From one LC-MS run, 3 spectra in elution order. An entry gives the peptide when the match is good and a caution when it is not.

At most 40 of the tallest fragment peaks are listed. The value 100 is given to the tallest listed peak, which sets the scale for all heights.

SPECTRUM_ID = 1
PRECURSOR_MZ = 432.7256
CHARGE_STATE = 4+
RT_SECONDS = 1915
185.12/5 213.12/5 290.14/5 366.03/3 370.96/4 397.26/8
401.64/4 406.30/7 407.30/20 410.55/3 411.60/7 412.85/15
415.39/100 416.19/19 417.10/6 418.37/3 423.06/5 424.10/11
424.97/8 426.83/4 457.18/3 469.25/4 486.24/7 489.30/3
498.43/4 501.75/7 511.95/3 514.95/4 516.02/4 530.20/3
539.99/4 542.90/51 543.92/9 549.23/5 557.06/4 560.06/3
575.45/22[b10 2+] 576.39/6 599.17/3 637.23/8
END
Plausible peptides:
- (cam)-ALVHERDEAAYGALR (very low, 15%)
- ALVH(cam)ERDEAAYGALR (very low, 10%)
- ALVHERDE(cam)AAYGALR (very low, 5%)
- ALVHERD(cam)EAAYGALR (very low, 5%)
- something else (moderate, 65%)

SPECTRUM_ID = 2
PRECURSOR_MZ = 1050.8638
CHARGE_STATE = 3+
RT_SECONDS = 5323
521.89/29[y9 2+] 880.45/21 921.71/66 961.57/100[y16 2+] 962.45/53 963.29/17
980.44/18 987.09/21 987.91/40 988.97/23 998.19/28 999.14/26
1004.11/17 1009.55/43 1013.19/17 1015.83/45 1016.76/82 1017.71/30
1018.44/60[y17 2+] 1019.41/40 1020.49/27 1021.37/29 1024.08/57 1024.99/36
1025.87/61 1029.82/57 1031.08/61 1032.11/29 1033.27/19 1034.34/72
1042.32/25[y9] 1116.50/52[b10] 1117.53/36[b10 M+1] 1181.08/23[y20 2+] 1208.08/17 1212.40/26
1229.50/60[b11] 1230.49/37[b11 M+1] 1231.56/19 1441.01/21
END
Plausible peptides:
- (cam)-YQALGAELNVLPFC(cam)SQFIPM(ox)EVINAPR (very low, 35%)
- something else (moderate, 65%)

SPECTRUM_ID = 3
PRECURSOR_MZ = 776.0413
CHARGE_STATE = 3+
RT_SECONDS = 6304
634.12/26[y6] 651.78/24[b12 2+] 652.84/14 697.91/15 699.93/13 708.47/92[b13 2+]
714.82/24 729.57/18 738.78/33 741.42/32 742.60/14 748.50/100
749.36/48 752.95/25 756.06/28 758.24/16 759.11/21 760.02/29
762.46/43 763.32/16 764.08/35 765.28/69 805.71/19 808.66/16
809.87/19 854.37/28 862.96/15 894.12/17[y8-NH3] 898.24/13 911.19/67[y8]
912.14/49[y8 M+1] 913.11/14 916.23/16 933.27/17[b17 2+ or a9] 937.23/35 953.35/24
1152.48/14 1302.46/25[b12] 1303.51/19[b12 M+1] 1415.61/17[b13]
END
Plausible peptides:
- SGTTWVSEILDLIYNN(deam)GDAEK (low, 50%)
- something else (low, 50%)

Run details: Enzyme: trypsin. Which fragmentation method? CID. Low-resolution MS/MS; allow 0.5 m/z on fragment masses.